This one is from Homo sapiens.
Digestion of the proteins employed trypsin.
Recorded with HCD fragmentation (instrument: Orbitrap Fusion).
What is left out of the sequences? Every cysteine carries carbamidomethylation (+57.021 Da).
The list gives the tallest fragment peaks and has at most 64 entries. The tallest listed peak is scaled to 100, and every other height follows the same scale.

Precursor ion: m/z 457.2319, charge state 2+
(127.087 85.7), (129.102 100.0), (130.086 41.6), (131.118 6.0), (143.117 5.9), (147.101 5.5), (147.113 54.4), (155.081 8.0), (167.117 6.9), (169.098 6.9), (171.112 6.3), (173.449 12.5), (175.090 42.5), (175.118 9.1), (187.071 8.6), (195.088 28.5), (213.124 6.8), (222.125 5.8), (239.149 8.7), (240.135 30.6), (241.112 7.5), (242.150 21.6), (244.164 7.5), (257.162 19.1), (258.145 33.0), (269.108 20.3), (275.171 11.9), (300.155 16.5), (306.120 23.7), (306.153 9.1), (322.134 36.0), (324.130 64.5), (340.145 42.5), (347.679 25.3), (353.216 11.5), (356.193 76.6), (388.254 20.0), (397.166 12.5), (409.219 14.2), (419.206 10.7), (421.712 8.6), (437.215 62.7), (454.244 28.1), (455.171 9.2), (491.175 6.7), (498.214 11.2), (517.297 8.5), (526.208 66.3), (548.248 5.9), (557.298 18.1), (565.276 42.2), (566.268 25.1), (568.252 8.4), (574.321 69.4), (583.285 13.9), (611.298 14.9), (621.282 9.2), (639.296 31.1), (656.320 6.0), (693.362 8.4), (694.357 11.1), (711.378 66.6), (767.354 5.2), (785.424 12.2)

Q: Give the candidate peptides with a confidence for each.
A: AMHGELQK [99%]

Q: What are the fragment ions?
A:
y1: 147.113
y2: 275.171
y3: 388.254
y4: 517.297
y5: 574.321
y6: 711.378
y6++: 356.193
y7++: 421.712
b3: 340.145
b4: 397.166
b5: 526.208
b6: 639.296
b7: 767.354
y1-H2O: 129.102
y1-NH3: 130.086
y2-H2O: 257.162
y2-NH3: 258.145
y5-NH3: 557.298
y6-H2O: 693.362
y6-NH3: 694.357
y6-NH3++: 347.679
b3-H2O: 322.134
b6-H2O: 621.282
a2: 175.090
a5: 498.214
a6: 611.298
int GE: 187.071
int HG: 195.088
int MH-CO: 241.112
int LQ: 242.150
int MH: 269.108
int GEL: 300.155
int HGE-H2O: 306.120
int HGE: 324.130
int HGEL: 437.215
int MHGE: 455.171

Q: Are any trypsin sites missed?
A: Missed cleavages: none.

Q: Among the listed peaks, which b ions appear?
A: b3, b4, b5, b6 and b7.

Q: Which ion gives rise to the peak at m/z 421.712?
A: m/z 421.712, ion y7++, the last 7 residues (MHGELQK), charge 2+.

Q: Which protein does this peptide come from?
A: DNA-dependent protein kinase catalytic subunit (PRKDC, P78527), residues 3068 to 3075.